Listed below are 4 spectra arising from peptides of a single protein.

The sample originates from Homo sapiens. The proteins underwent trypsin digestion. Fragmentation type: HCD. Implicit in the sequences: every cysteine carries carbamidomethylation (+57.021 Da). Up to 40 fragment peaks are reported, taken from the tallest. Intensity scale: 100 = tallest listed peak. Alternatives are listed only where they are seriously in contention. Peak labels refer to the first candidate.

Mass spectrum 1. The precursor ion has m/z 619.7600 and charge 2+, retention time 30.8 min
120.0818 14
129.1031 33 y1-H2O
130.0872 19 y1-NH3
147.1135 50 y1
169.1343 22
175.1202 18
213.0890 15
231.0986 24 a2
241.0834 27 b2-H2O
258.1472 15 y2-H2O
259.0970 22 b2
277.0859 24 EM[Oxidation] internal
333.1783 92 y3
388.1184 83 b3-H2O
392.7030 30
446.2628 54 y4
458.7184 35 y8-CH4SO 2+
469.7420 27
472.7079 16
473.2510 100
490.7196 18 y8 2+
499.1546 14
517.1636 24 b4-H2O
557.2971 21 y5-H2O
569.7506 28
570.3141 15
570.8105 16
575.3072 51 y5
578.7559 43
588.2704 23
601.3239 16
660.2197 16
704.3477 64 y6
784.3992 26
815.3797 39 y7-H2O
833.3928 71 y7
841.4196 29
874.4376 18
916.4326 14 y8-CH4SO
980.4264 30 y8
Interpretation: EEM[Oxidation]EEELGEK (99%)

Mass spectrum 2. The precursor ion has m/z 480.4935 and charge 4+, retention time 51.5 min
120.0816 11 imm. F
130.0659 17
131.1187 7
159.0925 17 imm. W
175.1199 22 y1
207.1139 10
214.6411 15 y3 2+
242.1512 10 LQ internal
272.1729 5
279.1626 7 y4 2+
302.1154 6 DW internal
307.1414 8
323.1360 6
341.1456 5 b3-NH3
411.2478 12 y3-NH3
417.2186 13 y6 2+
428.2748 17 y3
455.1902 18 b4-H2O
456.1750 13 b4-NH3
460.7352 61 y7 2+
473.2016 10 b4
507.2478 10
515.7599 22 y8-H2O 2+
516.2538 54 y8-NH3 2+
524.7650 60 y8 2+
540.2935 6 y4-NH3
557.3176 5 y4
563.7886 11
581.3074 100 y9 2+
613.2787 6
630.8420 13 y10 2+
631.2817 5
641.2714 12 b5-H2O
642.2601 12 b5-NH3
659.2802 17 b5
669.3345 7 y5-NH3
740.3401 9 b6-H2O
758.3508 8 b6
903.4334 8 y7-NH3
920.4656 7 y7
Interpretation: QTQDWVLQSFEEPRR (99%)

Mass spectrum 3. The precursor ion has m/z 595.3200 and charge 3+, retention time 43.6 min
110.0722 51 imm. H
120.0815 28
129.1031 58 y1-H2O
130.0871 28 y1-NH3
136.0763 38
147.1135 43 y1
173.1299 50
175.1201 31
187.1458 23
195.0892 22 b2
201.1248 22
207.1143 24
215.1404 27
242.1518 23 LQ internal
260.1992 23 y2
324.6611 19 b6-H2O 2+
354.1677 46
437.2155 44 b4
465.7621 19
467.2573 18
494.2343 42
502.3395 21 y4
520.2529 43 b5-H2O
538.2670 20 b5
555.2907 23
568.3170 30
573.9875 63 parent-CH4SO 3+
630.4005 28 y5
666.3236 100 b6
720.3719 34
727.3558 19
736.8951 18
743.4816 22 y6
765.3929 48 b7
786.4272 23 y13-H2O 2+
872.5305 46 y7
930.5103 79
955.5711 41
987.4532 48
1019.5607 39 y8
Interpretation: HGLETQVM[Oxidation]ELQNKLK (99%)

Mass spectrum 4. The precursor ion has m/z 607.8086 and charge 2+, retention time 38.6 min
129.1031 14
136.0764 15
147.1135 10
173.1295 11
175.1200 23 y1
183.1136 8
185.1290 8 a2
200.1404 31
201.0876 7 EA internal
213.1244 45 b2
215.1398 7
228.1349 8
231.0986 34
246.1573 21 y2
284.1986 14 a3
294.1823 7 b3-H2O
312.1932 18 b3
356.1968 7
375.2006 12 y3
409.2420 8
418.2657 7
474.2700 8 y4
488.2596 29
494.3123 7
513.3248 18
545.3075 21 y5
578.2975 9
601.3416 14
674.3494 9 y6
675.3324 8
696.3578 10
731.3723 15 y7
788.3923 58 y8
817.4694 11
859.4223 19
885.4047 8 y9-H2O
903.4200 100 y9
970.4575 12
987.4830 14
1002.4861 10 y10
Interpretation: [Acetyl]-GLVDGGEAVEAR (99%)

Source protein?
Cingulin (CGN, Q9P2M7).

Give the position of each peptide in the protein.
QTQDWVLQSFEEPRR (268-282), HGLETQVMELQNKLK (439-453), EEMEEELGEK (597-606), GLVDGGEAVEAR (751-762).

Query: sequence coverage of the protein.
The coverage comes to 52 of 1203 residues, or 4%.